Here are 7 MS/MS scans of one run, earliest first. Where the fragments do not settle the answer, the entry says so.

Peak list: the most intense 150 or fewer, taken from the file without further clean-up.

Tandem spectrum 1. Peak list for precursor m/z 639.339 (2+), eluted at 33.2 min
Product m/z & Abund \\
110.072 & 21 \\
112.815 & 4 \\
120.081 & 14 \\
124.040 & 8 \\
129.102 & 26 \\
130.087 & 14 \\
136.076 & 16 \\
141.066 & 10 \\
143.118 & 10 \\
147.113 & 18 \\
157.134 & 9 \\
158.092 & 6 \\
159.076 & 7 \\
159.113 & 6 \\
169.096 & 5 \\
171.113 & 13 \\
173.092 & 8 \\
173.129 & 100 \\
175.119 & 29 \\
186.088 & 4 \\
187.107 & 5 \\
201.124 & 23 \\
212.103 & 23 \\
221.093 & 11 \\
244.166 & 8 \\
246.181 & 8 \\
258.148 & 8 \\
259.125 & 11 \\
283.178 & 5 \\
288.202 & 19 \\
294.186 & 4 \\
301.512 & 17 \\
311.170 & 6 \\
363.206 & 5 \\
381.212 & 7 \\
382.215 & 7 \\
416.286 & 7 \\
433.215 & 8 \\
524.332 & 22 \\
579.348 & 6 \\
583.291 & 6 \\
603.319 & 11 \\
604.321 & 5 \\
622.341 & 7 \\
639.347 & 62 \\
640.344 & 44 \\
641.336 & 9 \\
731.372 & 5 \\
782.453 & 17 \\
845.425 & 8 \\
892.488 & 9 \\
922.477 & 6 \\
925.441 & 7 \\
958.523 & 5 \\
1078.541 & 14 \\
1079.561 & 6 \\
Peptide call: YGVLNQGISGNR
Match confidence: probable
Other possibilities: none
Identified fragments: 136.076 -> Y immonium; 158.092 -> y1-17; 175.119 -> y1; 221.093 -> b2; 433.215 -> y4; 603.319 -> y6; 604.321 -> y6 13C; 731.372 -> y7; 845.425 -> y8; 958.523 -> y9

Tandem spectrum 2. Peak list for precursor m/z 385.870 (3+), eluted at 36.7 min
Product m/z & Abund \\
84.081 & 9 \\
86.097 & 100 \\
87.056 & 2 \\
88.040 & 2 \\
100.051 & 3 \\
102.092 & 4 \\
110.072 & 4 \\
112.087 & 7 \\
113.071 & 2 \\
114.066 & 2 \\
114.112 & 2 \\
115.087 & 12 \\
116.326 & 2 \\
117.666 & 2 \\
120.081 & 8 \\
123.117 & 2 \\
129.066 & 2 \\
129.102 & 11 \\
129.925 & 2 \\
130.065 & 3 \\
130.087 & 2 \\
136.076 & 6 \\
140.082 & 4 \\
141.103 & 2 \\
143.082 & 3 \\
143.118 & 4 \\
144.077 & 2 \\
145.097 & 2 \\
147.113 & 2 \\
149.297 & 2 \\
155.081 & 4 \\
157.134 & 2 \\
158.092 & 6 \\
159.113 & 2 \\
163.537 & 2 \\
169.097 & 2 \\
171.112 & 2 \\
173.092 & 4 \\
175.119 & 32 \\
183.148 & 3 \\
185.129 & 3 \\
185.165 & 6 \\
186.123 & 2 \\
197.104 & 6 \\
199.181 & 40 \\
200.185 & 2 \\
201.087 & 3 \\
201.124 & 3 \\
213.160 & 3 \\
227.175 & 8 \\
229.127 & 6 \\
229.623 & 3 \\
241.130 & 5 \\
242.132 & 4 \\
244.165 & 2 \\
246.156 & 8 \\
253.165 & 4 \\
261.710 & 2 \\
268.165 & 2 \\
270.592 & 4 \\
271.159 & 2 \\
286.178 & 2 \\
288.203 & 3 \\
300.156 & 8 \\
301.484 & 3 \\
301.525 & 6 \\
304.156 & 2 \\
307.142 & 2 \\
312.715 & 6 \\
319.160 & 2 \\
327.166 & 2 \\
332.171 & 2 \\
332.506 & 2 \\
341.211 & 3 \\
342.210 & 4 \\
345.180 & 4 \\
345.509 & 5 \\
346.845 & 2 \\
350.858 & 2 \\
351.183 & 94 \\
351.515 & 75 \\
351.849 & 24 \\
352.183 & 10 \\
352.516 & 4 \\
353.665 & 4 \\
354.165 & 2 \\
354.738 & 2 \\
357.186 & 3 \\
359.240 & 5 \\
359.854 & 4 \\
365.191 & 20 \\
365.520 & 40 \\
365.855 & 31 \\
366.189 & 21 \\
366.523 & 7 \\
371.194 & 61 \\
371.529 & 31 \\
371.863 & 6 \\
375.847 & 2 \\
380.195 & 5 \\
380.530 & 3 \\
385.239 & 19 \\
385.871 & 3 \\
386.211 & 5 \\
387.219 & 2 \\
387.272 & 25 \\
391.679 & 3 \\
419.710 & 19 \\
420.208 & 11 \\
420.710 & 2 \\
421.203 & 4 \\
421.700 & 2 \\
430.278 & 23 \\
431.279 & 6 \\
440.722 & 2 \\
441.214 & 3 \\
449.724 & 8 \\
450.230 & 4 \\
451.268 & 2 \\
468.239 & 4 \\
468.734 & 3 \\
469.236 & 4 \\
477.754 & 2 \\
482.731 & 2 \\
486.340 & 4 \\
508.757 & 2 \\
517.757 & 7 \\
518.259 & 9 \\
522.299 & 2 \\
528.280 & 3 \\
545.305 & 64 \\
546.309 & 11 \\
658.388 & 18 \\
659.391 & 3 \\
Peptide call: unidentified

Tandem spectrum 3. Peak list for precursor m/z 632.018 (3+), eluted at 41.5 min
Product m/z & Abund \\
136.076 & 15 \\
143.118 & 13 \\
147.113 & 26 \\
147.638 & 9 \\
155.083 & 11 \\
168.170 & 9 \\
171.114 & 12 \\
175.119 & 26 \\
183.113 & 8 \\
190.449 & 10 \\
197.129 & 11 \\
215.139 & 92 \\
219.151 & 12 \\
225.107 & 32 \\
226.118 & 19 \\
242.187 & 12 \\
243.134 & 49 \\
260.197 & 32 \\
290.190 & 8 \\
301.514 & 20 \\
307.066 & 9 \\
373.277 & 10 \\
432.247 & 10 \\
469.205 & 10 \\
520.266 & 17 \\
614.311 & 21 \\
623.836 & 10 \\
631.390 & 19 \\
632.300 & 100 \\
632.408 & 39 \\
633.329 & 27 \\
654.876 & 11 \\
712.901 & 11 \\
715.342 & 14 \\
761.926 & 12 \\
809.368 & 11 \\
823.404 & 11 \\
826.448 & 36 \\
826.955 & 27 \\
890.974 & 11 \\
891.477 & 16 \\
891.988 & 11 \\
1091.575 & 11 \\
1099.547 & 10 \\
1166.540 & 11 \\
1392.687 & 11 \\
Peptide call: LEEVDRPTPGEGQLLLK
Match confidence: probable
Other possibilities: none
Identified fragments: 147.113 -> y1; 215.139 -> a2; 242.187 -> y2-18; 243.134 -> b2; 260.197 -> y2; 373.277 -> y3; 469.205 -> PGEGQ internal; 654.876 -> y12^2; 761.926 -> y14^2; 826.448 -> y15^2; 826.955 -> y15^2 13C; 890.974 -> y16^2; 891.477 -> y16^2 13C

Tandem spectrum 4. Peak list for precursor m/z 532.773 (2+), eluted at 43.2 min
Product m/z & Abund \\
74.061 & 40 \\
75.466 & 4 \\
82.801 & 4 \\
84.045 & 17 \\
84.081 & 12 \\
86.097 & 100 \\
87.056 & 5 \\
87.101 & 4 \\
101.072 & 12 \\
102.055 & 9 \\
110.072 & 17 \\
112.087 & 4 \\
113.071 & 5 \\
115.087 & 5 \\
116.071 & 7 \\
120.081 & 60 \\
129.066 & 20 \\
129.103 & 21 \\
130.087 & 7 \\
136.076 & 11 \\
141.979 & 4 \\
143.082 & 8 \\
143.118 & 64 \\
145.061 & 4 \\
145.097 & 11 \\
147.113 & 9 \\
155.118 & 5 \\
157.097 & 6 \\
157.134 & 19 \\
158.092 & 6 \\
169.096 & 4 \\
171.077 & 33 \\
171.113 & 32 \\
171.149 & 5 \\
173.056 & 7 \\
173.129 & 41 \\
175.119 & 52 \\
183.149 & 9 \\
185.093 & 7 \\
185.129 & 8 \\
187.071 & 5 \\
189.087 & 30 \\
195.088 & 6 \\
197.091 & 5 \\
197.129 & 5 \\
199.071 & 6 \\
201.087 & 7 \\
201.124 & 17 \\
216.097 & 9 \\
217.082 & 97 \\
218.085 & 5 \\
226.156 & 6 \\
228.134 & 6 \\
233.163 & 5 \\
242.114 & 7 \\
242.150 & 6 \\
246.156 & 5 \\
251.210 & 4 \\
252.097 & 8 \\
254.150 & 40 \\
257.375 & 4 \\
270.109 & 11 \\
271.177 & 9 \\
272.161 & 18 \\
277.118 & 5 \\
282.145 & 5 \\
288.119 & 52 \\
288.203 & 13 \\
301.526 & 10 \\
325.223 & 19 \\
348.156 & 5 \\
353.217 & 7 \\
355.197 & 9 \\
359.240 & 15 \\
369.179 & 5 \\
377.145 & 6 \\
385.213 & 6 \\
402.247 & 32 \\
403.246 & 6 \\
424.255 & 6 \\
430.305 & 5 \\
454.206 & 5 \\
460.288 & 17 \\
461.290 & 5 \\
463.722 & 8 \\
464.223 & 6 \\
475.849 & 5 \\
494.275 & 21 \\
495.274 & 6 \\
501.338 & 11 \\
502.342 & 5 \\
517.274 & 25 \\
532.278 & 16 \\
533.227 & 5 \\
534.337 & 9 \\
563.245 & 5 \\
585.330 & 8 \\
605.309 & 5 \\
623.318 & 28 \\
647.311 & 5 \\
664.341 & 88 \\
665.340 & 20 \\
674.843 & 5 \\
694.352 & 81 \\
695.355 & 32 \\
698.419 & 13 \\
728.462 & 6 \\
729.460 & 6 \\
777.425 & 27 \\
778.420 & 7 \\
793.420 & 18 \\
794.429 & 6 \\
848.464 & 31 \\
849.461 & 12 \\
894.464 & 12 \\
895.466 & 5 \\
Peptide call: TDAAFLAEAR
Match confidence: outside chance
Other possibilities: none
Identified fragments: 74.061 -> a1; 84.045 -> E-18 immonium; 86.097 -> L/I immonium; 87.101 -> L/I immonium 13C; 102.055 -> E immonium; 112.087 -> R-17 immonium; 120.081 -> F immonium; 158.092 -> y1-17; 175.119 -> y1; 189.087 -> a2; 199.071 -> b2-18; 217.082 -> b2; 218.085 -> b2 13C; 246.156 -> y2; 270.109 -> b3-18; 288.119 -> b3; 777.425 -> y7; 848.464 -> y8; 849.461 -> y8 13C
Looks chimeric with: GLTVAEFTAR, 2+, precursor 532.79. Ions: 171.113 -> b2; 272.161 -> b3; 494.275 -> y4; 623.318 -> y5; 694.352 -> y6; 793.420 -> y7; 894.464 -> y8

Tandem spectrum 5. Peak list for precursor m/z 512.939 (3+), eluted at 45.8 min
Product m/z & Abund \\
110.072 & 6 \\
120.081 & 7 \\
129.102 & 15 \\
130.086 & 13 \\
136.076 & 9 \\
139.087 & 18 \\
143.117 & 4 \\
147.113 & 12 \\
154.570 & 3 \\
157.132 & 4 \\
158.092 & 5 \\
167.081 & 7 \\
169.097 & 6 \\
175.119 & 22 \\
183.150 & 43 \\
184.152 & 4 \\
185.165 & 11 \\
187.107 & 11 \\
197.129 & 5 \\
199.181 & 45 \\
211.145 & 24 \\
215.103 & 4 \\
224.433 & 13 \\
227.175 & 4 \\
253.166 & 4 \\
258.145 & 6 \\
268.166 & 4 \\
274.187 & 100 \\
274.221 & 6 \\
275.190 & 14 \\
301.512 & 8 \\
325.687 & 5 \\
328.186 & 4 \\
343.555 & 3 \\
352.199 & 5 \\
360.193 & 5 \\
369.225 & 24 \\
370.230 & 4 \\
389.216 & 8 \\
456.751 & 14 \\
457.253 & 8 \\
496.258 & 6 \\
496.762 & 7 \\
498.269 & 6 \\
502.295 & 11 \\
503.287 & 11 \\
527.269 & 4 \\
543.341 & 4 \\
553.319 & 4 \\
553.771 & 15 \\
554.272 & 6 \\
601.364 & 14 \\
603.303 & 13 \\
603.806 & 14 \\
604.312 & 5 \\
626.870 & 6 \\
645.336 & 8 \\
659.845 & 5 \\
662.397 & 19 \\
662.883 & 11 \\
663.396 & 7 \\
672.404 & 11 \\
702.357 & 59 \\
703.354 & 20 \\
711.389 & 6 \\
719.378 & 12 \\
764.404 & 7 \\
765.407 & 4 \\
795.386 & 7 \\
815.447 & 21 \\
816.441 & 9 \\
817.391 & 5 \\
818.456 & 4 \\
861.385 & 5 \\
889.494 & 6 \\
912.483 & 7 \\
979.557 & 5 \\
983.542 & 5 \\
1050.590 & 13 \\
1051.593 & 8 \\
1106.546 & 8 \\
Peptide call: no confident match
Part of the spectrum fits: VPALRPQVAVLDVR, 3+, precursor 511.65. Ions: 175.119 -> y1; 197.129 -> b2; 268.166 -> b3; 274.187 -> y2; 389.216 -> y3; 502.295 -> y4; 601.364 -> y5; 672.404 -> y6

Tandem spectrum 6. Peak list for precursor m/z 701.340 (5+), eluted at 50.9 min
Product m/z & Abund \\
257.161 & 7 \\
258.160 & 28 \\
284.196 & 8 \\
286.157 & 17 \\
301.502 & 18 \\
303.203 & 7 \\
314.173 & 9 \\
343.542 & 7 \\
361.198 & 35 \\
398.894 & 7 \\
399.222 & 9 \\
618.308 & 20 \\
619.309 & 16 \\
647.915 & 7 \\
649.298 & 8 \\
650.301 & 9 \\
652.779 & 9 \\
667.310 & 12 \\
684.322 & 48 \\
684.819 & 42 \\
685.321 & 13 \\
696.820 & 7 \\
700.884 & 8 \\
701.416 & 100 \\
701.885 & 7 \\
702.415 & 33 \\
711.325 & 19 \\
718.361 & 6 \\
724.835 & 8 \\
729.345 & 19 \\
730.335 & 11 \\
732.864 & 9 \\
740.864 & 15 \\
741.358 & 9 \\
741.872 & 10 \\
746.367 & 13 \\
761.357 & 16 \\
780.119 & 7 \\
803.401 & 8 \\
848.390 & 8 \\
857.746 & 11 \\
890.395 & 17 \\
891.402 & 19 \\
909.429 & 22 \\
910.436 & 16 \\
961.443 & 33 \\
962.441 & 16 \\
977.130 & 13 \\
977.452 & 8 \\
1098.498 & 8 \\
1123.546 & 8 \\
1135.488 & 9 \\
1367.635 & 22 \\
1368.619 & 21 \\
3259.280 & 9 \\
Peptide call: unidentified

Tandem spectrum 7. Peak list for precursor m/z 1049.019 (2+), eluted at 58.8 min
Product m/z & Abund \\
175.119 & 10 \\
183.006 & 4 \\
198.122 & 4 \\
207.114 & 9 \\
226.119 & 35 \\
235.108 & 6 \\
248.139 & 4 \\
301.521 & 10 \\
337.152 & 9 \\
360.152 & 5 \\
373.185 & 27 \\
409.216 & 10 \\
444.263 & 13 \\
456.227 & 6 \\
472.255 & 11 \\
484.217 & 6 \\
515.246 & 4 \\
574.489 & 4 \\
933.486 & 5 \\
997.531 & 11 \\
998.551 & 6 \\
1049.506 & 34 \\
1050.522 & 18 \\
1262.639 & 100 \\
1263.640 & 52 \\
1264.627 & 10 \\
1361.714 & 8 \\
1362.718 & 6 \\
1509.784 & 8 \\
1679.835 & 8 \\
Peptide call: AYEPQFVPGLLQTEDYAR
Match confidence: probable
Other possibilities: none
Identified fragments: 175.119 -> y1; 198.122 -> PQ-28 internal; 207.114 -> a2; 226.119 -> PQ internal; 235.108 -> b2; 373.185 -> PQF internal; 409.216 -> y3; 472.255 -> PQFV internal; 1262.639 -> y11; 1263.640 -> y11 13C; 1361.714 -> y12; 1362.718 -> y12 13C

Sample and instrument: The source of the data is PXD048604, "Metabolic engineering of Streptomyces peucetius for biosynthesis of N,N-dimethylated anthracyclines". The sample under study is from Streptomyces peucetius subsp. caesius. For digestion, trypsin was used. For these measurements the instrument was Q Exactive HF and fragmentation was done by HCD.